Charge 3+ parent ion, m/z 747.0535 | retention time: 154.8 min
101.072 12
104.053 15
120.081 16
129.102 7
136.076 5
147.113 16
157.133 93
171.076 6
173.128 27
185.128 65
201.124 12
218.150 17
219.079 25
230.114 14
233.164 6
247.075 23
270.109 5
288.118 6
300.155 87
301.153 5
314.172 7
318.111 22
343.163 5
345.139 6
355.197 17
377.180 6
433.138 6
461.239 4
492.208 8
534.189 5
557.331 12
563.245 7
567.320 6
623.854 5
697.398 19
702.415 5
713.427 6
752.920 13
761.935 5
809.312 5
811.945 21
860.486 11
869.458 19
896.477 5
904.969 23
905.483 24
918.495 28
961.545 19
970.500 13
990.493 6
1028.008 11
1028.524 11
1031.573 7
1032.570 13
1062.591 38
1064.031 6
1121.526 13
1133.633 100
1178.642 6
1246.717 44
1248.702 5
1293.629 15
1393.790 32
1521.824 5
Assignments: 147.113 [y1+] | 218.150 [y2+] | 557.331 [y5+] | 713.427 [y6+] | 860.486 [y7+] | 961.545 [y8+] | 1062.591 [y9+] | 1133.633 [y10+] | 567.320 [y10++] | 1246.717 [y11+] | 623.854 [y11++] | 1393.790 [y12+] | 697.398 [y12++] | 1521.824 [y13+] | 811.945 [y14++] | 869.458 [y15++] | 904.969 [y16++] | 970.500 [y17++] | 1028.008 [y18++] | 185.128 [b2+] | 300.155 [b3+] | 129.102 [y1-H2O+] | 201.124 [y2-NH3+] | 752.920 [y13-NH3++] | 896.477 [y16-NH3++] | 157.133 [a2+] | 219.079 [int. DM-CO] | 230.114 [int. TQ] | 247.075 [int. DM] | 270.109 [int. ADT-H2O] | 288.118 [int. ADT] | 314.172 [int. EIA] | 318.111 [int. ADM] | 345.139 [int. DTQ] | 377.180 [int. TQF] | 433.138 [int. DMAD] | 492.208 [int. DTQF] | 101.072 [immonium Q] | 104.053 [immonium M] | 120.081 [immonium F]
Likeliest peptide: LADMADTQFIATTFRPEIAK
Estimated confidence: very high, 99%
PTMs: none | Molecular formula: C100H159N25O31S | Precursor mass error: +1.4 ppm | Matched intensity: 79% | Backbone bonds with an ion: 16 of 19 | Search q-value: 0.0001 | Observed mass: 2238.139 Da

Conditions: Protein cleavage by trypsin. The instrument in this experiment was Q Exactive.